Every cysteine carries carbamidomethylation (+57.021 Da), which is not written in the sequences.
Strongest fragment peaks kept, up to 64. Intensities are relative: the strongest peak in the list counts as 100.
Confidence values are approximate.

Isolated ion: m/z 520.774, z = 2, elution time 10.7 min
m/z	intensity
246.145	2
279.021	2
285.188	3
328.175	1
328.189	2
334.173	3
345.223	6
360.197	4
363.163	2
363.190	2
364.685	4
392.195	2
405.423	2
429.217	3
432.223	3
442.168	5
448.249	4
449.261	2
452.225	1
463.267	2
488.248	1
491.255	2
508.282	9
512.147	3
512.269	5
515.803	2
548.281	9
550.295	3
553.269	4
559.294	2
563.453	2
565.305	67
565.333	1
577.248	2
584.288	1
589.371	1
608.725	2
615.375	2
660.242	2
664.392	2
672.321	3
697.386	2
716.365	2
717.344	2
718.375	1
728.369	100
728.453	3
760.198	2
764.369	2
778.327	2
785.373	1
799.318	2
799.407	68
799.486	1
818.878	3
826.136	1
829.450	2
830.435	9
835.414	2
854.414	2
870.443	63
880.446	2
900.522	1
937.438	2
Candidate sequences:
* GLAAYGYGIR - 99%
Share of listed intensity explained: 74%
Bonds covered: 6 of 9
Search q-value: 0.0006
Observed mass: 1039.533 Da
Peptide ends: one end was not made by the enzyme
Order not fixed by the main ion series: G1-L2, G8-R10
Fragment ions: 345.223 = y3+, 508.282 = y4+, 565.305 = y5+, 728.369 = y6+, 364.685 = y6++, 799.407 = y7+, 870.443 = y8+, 491.255 = y4-NH3+, 548.281 = y5-NH3+, 512.269 = precursor-NH3++, 334.173 = internal-YGI, 363.163 = internal-AAYG

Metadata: Species: Homo sapiens. Digestion enzyme: trypsin. Acquisition details: instrument timsTOF Pro, fragmentation CID.